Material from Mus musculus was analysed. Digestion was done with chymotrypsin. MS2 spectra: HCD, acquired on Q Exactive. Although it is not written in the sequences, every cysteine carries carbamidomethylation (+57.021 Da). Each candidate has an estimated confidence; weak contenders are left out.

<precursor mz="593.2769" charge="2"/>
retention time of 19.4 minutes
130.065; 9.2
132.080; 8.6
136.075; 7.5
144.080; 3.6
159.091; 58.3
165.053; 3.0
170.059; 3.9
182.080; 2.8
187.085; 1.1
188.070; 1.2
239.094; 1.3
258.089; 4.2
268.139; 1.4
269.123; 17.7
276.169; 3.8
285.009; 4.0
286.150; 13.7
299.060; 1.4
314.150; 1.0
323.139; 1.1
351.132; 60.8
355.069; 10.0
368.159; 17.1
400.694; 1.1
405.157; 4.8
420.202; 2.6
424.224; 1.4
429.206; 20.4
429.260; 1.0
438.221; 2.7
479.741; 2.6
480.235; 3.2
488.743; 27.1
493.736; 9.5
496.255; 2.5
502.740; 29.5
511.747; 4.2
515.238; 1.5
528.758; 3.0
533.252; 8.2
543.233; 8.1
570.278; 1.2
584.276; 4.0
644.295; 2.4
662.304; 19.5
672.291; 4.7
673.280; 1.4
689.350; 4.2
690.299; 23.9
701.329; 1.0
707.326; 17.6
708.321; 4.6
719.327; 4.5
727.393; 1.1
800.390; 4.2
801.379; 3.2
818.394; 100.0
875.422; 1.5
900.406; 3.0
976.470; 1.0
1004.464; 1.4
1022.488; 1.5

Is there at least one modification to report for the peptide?
No, there is none to report.

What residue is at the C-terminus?
Tyrosine, written Y.

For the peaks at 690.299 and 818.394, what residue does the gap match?
The gap amounts to 128.095; the matching residue is lysine (K) at residue mass 128.095.

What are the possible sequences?
1) ERPCFKWY, probability 0.99

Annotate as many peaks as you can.
imm Y	136.08
imm W	159.09
y1+	182.08
int(PC)	258.09
b2-H2O+	268.14
b2-NH3+	269.12
int(FK)	276.17
b2+	286.15
y2+	368.16
b6-H2O++	400.69
int(PCF)	405.16
b7-H2O++	493.74
y3+	496.26
b7++	502.74
a4+	515.24
y7++	528.76
int(PCFK)	533.25
b4+	543.23
prec-H2O++	584.28
a5+	662.30
b5-H2O+	672.29
b5-NH3+	673.28
b5+	690.30
int(PCFKW)	719.33
b6-H2O+	800.39
b6-NH3+	801.38
b6+	818.39
y6+	900.41
b7+	1004.46

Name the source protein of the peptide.
ADAMTS-like protein 2 (Adamtsl2, Q7TSK7), residues 857 to 864.